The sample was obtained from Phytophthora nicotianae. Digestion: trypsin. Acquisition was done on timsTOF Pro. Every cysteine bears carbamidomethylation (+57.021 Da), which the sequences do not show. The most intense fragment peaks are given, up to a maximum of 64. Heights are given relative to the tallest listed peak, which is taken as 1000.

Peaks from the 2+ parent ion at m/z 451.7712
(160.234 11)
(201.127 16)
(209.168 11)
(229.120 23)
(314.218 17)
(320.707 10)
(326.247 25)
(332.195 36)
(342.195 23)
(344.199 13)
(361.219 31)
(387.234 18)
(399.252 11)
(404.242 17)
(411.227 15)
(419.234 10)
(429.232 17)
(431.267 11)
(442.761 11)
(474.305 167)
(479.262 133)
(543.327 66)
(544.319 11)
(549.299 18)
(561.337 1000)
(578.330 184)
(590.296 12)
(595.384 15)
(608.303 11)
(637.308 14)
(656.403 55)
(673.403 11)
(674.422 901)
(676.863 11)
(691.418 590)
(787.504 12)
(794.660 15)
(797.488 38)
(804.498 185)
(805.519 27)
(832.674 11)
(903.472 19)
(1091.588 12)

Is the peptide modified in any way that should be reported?
None.

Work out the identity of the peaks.
361.219: y3 +VSR, 474.305: y4 +L, 561.337: y5 +S, 674.422: y6 +L, 787.504: y7 +L, 229.120: b2 +DL, 429.232: b4 +LS, 344.199: y3-NH3, 543.327: y5-H2O, 656.403: y6-H2O, 411.227: b4-H2O, 201.127: a2, 442.761: parent-H2O(2+)

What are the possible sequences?
DLLSLVSR
How sure: 0.99

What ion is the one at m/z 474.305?
At m/z 474.305 the ion is y4, which denotes the last 4 residues (LVSR), charge 1+.

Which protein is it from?
Magnesium and cobalt transporter CorA (L914_20159, W2MA80), residues 77 to 84 (shared; other genes: 2).

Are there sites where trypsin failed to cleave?
It has none.

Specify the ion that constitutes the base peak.
At m/z 561.337: y5, corresponding to the last 5 residues (SLVSR), charge 1+.